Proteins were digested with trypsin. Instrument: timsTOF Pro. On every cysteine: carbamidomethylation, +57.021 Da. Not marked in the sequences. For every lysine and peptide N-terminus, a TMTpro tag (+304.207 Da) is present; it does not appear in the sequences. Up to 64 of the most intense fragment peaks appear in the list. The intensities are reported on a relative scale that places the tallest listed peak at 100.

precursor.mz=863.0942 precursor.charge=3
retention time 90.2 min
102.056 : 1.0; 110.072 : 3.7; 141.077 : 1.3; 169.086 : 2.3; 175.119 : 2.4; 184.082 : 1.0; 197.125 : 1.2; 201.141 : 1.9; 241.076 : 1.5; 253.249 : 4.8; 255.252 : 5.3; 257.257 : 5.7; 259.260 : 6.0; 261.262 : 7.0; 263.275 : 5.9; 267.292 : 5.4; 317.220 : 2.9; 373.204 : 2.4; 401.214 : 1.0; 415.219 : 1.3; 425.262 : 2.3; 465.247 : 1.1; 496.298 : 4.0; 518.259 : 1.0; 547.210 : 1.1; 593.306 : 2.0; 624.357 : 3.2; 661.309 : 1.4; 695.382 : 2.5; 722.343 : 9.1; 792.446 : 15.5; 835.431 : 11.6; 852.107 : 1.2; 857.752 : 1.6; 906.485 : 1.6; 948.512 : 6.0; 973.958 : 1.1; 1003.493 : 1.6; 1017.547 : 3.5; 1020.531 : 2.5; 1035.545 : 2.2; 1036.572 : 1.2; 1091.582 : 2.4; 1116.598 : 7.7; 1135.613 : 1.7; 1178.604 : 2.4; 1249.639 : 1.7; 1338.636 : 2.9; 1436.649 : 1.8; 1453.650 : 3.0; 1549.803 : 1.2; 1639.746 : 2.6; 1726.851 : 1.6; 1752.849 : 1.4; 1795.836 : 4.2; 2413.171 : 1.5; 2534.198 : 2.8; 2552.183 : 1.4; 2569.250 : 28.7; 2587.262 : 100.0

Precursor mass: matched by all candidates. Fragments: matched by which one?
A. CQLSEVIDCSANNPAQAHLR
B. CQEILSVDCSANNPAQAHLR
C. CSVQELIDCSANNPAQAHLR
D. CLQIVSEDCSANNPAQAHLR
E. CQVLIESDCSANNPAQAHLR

B
Compare the matched b and y ions: 17 for A, 23 for B, 16 for C, 16 for D and 17 for E.

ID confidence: near certain, 99%
Labelled peaks: 175.12 = y(1)+; 425.26 = y(3)+; 496.30 = y(4)+; 624.36 = y(5)+; 695.38 = y(6)+; 792.45 = y(7)+; 906.49 = y(8)+; 1020.53 = y(9)+; 1091.58 = y(10)+; 1178.60 = y(11)+; 1338.64 = y(12)+; 1453.65 = y(13)+; 1639.75 = y(15)+; 1752.85 = y(16)+; 465.25 = b(1)+; 593.31 = b(2)+; 722.34 = b(3)+; 835.43 = b(4)+; 948.51 = b(5)+; 1035.55 = b(6)+; 1249.64 = b(8)+; 1795.84 = b(13)+; 2413.17 = b(19)+; 1003.49 = y(9)-NH3+; 661.31 = y(12)-NH3++; 1436.65 = y(13)-NH3+; 1017.55 = b(6)-H2O+; 1116.60 = b(7)-H2O+; 2587.26 = precursor+; 415.22 = int. LSVD; 102.06 = immonium E; 110.07 = immonium H